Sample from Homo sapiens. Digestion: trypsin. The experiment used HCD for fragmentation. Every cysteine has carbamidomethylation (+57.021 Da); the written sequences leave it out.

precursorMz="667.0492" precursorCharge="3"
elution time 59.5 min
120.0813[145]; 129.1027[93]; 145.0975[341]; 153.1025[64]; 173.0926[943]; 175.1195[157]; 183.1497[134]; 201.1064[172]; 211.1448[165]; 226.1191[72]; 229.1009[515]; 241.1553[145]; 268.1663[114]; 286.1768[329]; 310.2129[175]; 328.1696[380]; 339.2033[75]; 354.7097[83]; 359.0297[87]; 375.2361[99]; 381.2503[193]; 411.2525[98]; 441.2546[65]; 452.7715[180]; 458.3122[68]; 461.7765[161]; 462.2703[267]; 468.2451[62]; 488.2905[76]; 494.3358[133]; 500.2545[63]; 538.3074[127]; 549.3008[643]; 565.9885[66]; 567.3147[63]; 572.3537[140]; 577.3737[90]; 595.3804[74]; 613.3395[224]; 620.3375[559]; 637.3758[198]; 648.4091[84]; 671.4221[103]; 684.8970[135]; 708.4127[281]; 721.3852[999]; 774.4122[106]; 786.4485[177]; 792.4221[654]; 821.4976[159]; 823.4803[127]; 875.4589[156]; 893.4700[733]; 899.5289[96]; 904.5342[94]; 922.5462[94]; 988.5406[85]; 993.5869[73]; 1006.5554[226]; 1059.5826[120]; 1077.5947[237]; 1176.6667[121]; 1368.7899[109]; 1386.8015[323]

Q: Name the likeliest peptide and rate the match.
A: TALPMVPIVALTATASSSIR
Reliability: confident

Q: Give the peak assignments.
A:
* 145.10 = a2
* 173.09 = b2
* 175.12 = y1
* 183.15 = LP-CO internal
* 201.11 = PM-CO internal
* 211.14 = LP internal
* 229.10 = PM internal
* 268.17 = b3-H2O
* 286.18 = b3
* 310.21 = VPI internal
* 328.17 = PMV internal
* 375.24 = y3
* 381.25 = PIVA internal
* 441.25 = LPMV internal
* 462.27 = y4
* 494.34 = PIVAL internal
* 538.31 = PMVPI internal
* 549.30 = y5
* 595.38 = PIVALT internal
* 613.34 = b6
* 620.34 = y6
* 637.38 = PMVPIV internal
* 684.90 = y14-H2O++
* 721.39 = y7
* 774.41 = y8-H2O
* 792.42 = y8
* 823.48 = b8
* 875.46 = y9-H2O
* 893.47 = y9
* 904.53 = b9-H2O
* 922.55 = b9
* 988.54 = y10-H2O
* 993.59 = b10
* 1006.56 = y10
* 1059.58 = y11-H2O
* 1077.59 = y11
* 1176.67 = y12
* 1368.79 = y14-H2O
* 1386.80 = y14

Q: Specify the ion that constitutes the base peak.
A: That peak, m/z 721.3852, is y7: the last 7 residues (TASSSIR), charge 1+.

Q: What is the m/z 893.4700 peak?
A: The peak at m/z 893.4700 is y9: the last 9 residues (TATASSSIR), charge 1+.